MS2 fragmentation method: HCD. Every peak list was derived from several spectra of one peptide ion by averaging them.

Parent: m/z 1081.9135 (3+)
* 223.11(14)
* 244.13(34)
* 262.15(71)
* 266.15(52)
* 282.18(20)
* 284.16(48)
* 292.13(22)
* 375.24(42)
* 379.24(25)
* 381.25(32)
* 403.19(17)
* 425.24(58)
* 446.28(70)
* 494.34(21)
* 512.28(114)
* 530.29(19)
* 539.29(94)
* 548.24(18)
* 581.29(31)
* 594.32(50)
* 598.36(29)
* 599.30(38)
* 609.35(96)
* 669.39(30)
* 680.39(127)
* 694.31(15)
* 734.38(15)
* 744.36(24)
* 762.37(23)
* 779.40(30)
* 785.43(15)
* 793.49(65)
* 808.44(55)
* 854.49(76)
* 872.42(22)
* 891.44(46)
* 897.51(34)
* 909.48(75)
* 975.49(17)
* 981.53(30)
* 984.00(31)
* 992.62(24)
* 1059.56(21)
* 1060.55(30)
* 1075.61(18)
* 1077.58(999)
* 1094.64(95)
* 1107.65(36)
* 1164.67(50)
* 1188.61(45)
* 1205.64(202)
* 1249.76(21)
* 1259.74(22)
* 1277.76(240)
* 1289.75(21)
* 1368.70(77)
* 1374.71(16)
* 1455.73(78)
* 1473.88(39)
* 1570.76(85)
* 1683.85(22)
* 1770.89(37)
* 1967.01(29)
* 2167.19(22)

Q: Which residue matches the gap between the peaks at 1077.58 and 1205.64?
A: Gap 128.06: glutamine (Q), residue mass 128.06.

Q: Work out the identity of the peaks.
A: y2 +SR = 262.15; y3 +L = 375.24; y4 +A = 446.28; y7 +QAY = 808.44; y8 +T = 909.48; y10 +PA = 1077.58; y10++ = 539.29; y11 +Q = 1205.64; y12 +Y = 1368.70; y13 +S = 1455.73; y14 +D = 1570.76; y15 +L = 1683.85; y16 +S = 1770.89; y18 +PV = 1967.01; y18++ = 984.00; b3 +IAP = 282.18; b4 +V = 381.25; b5 +L = 494.34; b8 +DAL = 793.49; b10 +KA = 992.62; b11 +D = 1107.65; b12 +G = 1164.67; b13 +I = 1277.76; b15 +PV = 1473.88; b21 = 2167.19; y10-H2O = 1059.56; y10-NH3 = 1060.55; y10-H2O++ = 530.29; y11-NH3 = 1188.61; y11-H2O++ = 594.32; y18-NH3++ = 975.49; b13-H2O = 1259.74; a13 = 1249.76; int. PVS-H2O = 266.15; int. PVS = 284.16; int. YQ = 292.13; int. SLDS = 403.19; int. PVLD = 425.24; int. PVSLD = 512.28; int. PVSLDS = 599.30

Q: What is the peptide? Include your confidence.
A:
* IAPVLDALKADGIPVSLDSYQPATQAYALSR (prob. 99%)